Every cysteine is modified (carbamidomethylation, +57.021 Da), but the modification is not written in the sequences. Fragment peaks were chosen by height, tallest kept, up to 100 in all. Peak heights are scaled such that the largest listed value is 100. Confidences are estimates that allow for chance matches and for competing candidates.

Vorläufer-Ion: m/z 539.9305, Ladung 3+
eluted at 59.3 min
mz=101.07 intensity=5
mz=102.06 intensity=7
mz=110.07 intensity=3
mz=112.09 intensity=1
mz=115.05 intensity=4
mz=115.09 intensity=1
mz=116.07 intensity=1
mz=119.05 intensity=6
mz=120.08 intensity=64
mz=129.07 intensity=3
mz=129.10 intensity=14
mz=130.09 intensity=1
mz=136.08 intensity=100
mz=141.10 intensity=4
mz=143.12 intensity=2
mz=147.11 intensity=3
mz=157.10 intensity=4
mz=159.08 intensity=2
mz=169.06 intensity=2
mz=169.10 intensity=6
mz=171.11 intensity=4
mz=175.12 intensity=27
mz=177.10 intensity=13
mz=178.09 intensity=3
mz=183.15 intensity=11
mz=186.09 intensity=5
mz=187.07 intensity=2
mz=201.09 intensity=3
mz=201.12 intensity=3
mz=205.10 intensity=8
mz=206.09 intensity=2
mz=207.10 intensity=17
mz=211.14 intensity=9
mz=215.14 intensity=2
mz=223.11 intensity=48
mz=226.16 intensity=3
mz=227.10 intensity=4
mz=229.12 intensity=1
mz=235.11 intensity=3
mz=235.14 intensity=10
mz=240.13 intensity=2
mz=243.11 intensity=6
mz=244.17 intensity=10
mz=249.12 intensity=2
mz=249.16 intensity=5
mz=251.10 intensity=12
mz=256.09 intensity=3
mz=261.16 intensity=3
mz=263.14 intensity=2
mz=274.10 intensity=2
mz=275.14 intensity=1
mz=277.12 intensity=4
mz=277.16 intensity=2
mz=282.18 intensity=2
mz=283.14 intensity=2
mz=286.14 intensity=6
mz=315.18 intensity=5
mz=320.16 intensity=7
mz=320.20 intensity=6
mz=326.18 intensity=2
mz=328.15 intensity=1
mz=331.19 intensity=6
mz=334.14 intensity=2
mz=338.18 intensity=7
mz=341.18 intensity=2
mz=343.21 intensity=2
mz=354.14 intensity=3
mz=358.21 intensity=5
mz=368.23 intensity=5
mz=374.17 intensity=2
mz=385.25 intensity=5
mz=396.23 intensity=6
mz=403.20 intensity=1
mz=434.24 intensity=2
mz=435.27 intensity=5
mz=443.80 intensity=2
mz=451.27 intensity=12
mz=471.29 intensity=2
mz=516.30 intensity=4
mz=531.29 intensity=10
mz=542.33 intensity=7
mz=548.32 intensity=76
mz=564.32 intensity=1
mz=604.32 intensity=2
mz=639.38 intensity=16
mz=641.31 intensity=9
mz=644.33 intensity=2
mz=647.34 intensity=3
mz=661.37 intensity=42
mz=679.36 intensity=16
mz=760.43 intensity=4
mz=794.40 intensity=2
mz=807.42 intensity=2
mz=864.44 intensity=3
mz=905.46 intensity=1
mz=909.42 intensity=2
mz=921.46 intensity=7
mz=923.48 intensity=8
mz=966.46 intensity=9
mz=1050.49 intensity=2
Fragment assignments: 175.12 y1 | 338.18 y2 | 451.27 y3 | 548.32 y4 | 679.36 y5 | 807.42 y6 | 864.44 y7 | 921.46 y8 | 251.10 b2 | 434.24 y3-NH3 | 531.29 y4-NH3 | 403.20 b4-H2O | 223.11 a2 | 115.05 int GG | 159.08 int EG-CO | 169.06 int EG-H2O | 177.10 int GF-CO | 183.15 int PL-CO | 186.09 int GQ | 187.07 int EG | 205.10 int GF | 211.14 int PL | 243.11 int GGQ | 249.12 int FE-CO | 249.16 int YI-CO | 277.12 int FE | 277.16 int YI | 334.14 int GFE | 101.07 Q immonium | 102.06 E immonium | 112.09 R-NH3 immonium | 120.08 F immonium | 136.08 Y immonium
Possible sequences:
1) SYIGFEGGQMPLYR (0.99)
PTMs: none; Monoisotopic mass: 1616.7657 Da; Error: +2.4 ppm; Share of listed intensity explained: 60%; Bonds covered: 9 of 13; From protein: Large ribosomal subunit protein uL15 (rplO, A0A0B7GXM8); Stretches of unproven order: S1-Y2, I3-E6
Likely co-fragmented peptide: LGDFMMPIR/2 at m/z 540.27, with 171.11 b2 | 286.14 b3 | 385.25 y3 | 516.30 y4 | 647.34 y5 | 794.40 y6 | 966.46 y8

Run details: Recorded for this sample: material: cell pellet. The protein sample was treated with trypsin for digestion. MS used: Q Exactive.